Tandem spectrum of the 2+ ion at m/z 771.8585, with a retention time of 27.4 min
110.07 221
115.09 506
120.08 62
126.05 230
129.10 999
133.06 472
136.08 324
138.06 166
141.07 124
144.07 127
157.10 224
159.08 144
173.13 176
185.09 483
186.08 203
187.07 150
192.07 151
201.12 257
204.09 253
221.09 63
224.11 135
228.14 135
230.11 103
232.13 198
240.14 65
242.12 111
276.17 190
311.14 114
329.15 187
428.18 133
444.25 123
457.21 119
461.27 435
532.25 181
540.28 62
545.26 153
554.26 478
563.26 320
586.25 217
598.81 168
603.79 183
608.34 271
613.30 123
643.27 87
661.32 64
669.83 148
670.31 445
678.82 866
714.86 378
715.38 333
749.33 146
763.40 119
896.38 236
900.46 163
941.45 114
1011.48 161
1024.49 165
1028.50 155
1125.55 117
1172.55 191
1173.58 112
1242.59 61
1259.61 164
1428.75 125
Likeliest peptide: ADPSGSQEYFKTVN, 0.99
Mods: none; Calculated mass: 1541.6998 Da; Precursor error: +1.7 ppm; Intensity explained: 36%; Bonds covered: 9 of 13; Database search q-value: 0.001; Neutral mass: 1541.702 Da; Order taken from the database: A1-D2, P3-S4, E8-Y9, K11-T12
Fragment ions: 133.06 = y1; 232.13 = y2; 461.27 = y4; 608.34 = y5; 900.46 = y7; 1028.50 = y8; 1172.55 = y10; 678.82 = y12^2; 187.07 = b2; 428.18 = b5; 643.27 = b7; 444.25 = y4-NH3; 1011.48 = y8-NH3; 670.31 = y12-NH3^2; 159.08 = a2; 242.12 = int(PSG); 329.15 = int(PSGS); 540.28 = int(YFKT); 586.25 = int(PSGSQE); 120.08 = imm. F; 136.08 = imm. Y

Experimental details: Biological source: Diaphorina citri. There was no protease digestion in this experiment. Instrument for these spectra: Orbitrap Fusion Lumos.